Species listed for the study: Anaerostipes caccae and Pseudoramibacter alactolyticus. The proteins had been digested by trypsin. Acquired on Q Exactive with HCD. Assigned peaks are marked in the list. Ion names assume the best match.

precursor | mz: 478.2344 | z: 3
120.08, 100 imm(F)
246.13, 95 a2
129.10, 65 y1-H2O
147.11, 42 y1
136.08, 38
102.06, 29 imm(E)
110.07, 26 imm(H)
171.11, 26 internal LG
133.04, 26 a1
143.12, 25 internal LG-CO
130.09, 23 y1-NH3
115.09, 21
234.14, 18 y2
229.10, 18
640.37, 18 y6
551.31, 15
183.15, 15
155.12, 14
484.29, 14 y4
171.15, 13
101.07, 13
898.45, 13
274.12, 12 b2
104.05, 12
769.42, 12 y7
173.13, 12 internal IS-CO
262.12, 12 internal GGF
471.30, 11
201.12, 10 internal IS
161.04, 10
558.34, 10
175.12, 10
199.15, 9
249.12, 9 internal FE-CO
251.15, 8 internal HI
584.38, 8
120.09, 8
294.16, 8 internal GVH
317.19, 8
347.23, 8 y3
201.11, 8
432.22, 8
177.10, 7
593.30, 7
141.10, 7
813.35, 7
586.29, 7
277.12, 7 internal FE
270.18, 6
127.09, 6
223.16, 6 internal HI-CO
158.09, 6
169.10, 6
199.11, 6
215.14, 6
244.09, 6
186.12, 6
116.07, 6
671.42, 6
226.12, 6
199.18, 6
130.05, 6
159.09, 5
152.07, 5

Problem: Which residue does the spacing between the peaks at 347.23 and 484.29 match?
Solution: Peak-to-peak difference 137.06; matches histidine (H), residue mass 137.06.

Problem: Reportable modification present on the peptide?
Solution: Yes. Mods: carbamidomethylation on C1.

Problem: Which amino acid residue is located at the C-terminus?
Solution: Lysine, written K.

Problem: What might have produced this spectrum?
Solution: C[+57.0215]LGGFEEGVHISK 99%